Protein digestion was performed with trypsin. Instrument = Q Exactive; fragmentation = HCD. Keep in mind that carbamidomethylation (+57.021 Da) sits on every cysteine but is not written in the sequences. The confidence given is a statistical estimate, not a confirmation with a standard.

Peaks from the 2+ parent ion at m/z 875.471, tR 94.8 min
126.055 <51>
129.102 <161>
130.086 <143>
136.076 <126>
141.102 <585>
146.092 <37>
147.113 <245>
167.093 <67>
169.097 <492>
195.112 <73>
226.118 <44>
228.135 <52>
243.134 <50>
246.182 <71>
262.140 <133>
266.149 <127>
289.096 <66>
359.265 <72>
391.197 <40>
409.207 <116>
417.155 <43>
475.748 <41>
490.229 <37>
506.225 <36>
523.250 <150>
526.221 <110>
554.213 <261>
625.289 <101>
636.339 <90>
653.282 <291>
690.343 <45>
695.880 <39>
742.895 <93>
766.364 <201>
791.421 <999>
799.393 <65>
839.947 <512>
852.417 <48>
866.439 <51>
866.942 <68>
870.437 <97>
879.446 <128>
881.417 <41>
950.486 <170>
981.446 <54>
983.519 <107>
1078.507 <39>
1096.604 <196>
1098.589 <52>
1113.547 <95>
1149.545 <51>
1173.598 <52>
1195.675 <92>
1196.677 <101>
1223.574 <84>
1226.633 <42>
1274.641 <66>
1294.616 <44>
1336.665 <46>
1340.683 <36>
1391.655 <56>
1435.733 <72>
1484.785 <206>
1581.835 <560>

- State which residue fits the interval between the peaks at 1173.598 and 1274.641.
  A gap of 101.043 fits threonine (T), residue mass 101.048.

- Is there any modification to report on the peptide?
  No modification to report.

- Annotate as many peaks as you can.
  147.113 [y1], 246.182 [y2], 359.265 [y3], 1173.598 [y10], 1274.641 [y11], 1484.785 [y13], 742.895 [y13^2+], 1581.835 [y14], 791.421 [y14^2+], 839.947 [y15^2+], 169.097 [b2], 266.149 [b3], 1149.545 [b11], 1391.655 [b13], 129.102 [y1-H2O], 130.086 [y1-NH3], 141.102 [a2], 195.112 [int PP], 243.134 [int EL]

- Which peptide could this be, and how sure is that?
  APPPLTNEEAELELVK, very high, 99%

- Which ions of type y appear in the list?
  y1, y2, y3, y10, y11, y13, y14 and y15.

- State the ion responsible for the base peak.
  m/z 791.421 is assigned as y14^2+, that is, the last 14 residues (PPLTNEEAELELVK), charge 2+.